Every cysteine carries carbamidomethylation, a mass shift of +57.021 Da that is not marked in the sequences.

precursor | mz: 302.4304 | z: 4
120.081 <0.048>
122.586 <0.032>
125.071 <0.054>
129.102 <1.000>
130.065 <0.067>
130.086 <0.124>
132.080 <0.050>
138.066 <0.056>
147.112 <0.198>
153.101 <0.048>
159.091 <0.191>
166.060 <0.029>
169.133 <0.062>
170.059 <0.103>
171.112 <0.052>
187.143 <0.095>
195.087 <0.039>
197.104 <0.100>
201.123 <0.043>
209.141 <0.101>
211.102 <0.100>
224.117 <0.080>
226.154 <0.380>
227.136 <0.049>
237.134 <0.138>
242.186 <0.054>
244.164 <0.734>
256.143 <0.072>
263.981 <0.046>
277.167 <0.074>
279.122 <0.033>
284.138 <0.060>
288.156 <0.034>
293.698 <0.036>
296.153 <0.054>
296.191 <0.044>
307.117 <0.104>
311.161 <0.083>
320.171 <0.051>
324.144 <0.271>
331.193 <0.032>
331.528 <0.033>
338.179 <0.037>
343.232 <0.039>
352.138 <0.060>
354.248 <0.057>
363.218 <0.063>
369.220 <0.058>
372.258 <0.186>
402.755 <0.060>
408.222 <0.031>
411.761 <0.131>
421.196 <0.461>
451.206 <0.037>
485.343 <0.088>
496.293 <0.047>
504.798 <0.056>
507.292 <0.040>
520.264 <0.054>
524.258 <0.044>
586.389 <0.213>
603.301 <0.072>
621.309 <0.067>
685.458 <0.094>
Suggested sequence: TPWHVTIKPK
Confidence: 0.99
Also possible: none in contention
Modifications: none | Monoisotopic mass: 1205.6921 Da | Precursor mass error: +0.3 ppm | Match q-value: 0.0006 | Species: Homo sapiens | Observed mass: 1205.692 Da
Labelled peaks: [(129.102, "y1-18"), (244.164, "y2"), (421.196, "internal PWH"), (226.154, "y2-18"), (586.389, "y5"), (147.112, "y1"), (159.091, "Imm-W"), (372.258, "y3"), (411.761, "y7^2"), (130.086, "y1-17"), (685.458, "y6"), (485.343, "y4"), (311.161, "b5^2"), (277.167, "y9^4"), (603.301, "b5-18"), (621.309, "b5"), (402.755, "y7-18^2"), (369.220, "y9^3"), (354.248, "y3-18"), (504.798, "y8^2"), (520.264, "internal PWHV"), (171.112, "a2"), (320.171, "internal HVT-18"), (227.136, "y2-17"), (524.258, "internal WHVT"), (343.232, "y6^2"), (338.179, "internal HVT"), (293.698, "y5^2"), (122.586, "y2^2")]

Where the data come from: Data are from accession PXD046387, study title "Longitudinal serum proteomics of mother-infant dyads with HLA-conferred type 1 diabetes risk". The sample was obtained from Homo sapiens. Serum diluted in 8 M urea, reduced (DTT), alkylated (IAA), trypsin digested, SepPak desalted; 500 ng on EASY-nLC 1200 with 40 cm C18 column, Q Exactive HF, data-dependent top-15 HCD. Sample details: material: cord blood serum; clinical group: HLA-conferred type 1 diabetes risk; time: birth. The sample was digested using trypsin. The measurements used Q Exactive HF as the mass spectrometer and HCD for fragmentation.